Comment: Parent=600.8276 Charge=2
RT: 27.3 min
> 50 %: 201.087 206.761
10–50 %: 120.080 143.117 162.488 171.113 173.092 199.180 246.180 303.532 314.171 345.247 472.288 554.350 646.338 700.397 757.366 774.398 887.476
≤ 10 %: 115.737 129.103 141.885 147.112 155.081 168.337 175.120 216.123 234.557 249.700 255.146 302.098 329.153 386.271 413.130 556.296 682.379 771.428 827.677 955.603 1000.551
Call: AEIVIENGEVK
Match confidence: 0.90
PTMs: none
Monoisotopic mass: 1199.6398 Da
Mass error: +0.7 ppm
Explained intensity: 33%
Backbone bonds with an ion: 4 of 10
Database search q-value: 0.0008
From protein: Sulfhydrogenase 2 subunit alpha (shyA, E7FHC4)
Protein's organism: Pyrococcus furiosus
Neutral mass: 1199.641 Da
Order not shown by the fragments: A1-E2, V4-E9
Fragment ions: y(1) at 147.112, y(2) at 246.180, y(8) at 887.476, y(9) at 1000.551, b(2) at 201.087, b(3) at 314.171, y(1)-H2O at 129.103, y(10)-H2O++ at 556.296, a(2) at 173.092

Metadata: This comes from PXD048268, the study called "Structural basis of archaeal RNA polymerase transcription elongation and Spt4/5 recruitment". Species: Pyrococcus furiosus. The sample: strain: HisOnly; material: His-tag affinity eluate from cell lysate; genotype: plasmid expressing 6xHis-tag only; treatment: pulldown bait: His-tag only (control); time: 12 hours growth; medium: half-strength SME with yeast extract, peptone, pyruvate; setting: 95 °C, anaerobic. Proteins were cut into peptides with trypsin. Instrument used: Q Exactive HF.